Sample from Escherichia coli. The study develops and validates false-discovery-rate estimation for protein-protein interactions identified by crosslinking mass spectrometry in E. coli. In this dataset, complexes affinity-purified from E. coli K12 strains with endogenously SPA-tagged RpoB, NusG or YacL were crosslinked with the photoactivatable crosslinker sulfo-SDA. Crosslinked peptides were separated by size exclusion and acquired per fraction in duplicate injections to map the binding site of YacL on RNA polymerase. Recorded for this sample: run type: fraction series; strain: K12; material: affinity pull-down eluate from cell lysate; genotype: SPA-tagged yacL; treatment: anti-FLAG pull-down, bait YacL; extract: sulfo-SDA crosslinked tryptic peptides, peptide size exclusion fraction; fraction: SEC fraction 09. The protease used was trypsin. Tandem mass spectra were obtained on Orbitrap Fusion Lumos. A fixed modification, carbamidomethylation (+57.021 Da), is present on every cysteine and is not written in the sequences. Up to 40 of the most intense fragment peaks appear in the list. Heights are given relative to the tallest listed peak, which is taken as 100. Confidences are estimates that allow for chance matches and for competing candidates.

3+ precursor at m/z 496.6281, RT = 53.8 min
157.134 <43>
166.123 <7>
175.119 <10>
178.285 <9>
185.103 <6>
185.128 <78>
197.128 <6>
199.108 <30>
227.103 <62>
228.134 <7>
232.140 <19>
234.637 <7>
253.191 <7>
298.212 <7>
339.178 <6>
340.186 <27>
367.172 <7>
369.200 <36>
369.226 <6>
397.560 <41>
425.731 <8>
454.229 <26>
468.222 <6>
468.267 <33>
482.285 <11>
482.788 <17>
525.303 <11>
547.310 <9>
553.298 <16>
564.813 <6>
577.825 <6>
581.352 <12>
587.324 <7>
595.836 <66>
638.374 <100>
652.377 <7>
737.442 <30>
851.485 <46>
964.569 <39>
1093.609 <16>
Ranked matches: {"LALPELNVGLVHGR": "99%"}
Modified residues: none
Formula: C67H114N20O18
Monoisotopic mass: 1486.8620 Da
Precursor error: +0.3 ppm
Share of listed intensity explained: 90%
Bond coverage: 12 of 13
Protein match: ATP-dependent DNA helicase RecG (recG, Q8XD86)
Taxon: Escherichia coli
Explained peaks:
157.134 <43> <a2>
166.123 <7> <?>
175.119 <10> <y1>
178.285 <9> <?>
185.103 <6> <y3 2+>
185.128 <78> <b2>
197.128 <6> <?>
199.108 <30> <internal PE-CO>
227.103 <62> <internal PE>
228.134 <7> <internal LN>
232.140 <19> <y2>
234.637 <7> <y4 2+>
253.191 <7> <?>
298.212 <7> <b3>
339.178 <6> <?>
340.186 <27> <internal LPE>
367.172 <7> <?>
369.200 <36> <y3>
369.226 <6> <y7 2+>
397.560 <41> <y11 3+>
425.731 <8> <?>
454.229 <26> <internal PELN>
468.222 <6> <?>
468.267 <33> <y4>
482.285 <11> <?>
482.788 <17> <y9 2+>
525.303 <11> <?>
547.310 <9> <y10 2+>
553.298 <16> <internal PELNV>
564.813 <6> <?>
577.825 <6> <?>
581.352 <12> <y5>
587.324 <7> <y11-NH3 2+>
595.836 <66> <y11 2+>
638.374 <100> <y6>
652.377 <7> <y12 2+>
737.442 <30> <y7>
851.485 <46> <y8>
964.569 <39> <y9>
1093.609 <16> <y10>